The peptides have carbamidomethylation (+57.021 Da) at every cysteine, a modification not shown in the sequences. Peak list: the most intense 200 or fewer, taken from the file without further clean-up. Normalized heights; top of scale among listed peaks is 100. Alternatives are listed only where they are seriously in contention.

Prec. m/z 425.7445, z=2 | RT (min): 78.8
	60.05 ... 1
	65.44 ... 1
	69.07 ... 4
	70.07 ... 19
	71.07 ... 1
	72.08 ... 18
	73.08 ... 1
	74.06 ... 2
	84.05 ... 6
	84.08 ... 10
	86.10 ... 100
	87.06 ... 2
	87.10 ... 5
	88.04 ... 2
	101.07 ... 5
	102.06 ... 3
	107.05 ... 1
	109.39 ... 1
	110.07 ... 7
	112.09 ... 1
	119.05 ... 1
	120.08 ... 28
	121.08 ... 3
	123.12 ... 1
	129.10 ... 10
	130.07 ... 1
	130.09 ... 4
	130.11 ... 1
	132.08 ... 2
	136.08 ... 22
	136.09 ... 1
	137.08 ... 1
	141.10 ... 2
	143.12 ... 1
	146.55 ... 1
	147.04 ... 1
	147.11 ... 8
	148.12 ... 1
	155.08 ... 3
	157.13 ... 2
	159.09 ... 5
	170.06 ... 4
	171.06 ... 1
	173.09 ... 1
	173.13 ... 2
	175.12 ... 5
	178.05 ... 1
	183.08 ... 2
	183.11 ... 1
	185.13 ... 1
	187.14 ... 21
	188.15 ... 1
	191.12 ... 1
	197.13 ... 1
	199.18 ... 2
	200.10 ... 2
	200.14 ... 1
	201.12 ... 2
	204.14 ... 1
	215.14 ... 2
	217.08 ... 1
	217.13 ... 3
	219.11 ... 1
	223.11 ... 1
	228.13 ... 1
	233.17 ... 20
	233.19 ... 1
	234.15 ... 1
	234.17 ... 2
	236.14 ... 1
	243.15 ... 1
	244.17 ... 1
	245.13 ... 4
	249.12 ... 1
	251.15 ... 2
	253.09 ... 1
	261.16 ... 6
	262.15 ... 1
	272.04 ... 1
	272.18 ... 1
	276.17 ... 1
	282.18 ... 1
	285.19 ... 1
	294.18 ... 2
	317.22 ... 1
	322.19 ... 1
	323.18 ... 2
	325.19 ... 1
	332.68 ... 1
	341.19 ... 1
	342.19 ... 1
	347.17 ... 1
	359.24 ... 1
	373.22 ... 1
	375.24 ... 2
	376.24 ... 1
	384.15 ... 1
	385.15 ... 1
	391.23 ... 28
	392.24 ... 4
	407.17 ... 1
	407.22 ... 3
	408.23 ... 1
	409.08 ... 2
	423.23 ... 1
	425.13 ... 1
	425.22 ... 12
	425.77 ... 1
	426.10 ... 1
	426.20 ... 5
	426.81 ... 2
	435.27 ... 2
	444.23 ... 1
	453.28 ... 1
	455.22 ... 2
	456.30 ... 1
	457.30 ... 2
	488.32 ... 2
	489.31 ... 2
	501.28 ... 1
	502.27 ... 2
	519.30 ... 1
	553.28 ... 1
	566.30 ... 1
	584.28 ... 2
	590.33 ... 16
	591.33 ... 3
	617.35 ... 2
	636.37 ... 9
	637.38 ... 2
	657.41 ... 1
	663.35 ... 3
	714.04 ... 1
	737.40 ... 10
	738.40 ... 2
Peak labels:
70.07 Imm-P
71.07 Imm-P isotope
84.05 Imm-Q-NH3
84.08 Imm-K-NH3
86.10 Imm-L/I
87.10 Imm-L/I isotope
101.07 Imm-Q
120.08 Imm-F
121.08 Imm-F isotope
129.10 y1-H2O+
130.09 y1-NH3+
130.11 y1-H2O+ isotope
147.11 y1+
148.12 y1+ isotope
191.12 internal FA-CO
200.10 internal AQ
217.13 internal PF-CO
219.11 internal FA
233.17 a2+
234.17 a2+ isotope
245.13 internal PF
261.16 b2+
276.17 y2-H2O+
294.18 y2+
347.17 internal FAQ
373.22 y3-H2O+
391.23 y3+
392.24 y3+ isotope
501.28 y4-H2O+
502.27 y4-NH3+
590.33 y5+
591.33 y5+ isotope
737.40 y6+
738.40 y6+ isotope
Plausible peptides: {"IFAQPFK": "98%"}
Elemental formula: C43H63N9O9
Calculated mass: 849.4749 Da
Precursor error: -0.5 ppm
Share of listed intensity explained: 57%
Bonds covered: 5 of 6
Protein: Nucleolar complex protein 4 (NOC4, Q06512)
Residues: 483-489
Residues whose order the peaks leave open: A3-Q4

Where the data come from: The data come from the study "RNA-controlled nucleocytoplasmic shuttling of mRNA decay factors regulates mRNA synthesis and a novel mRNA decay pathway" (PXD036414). Sample: Saccharomyces cerevisiae. Experimental condition: treatment: anti-FLAG pull-down (bait Xrn1-FLAG); extract: SDS-PAGE in-gel tryptic digest. Cleavage enzyme: trypsin. Note that the data were acquired on Q Exactive with HCD fragmentation.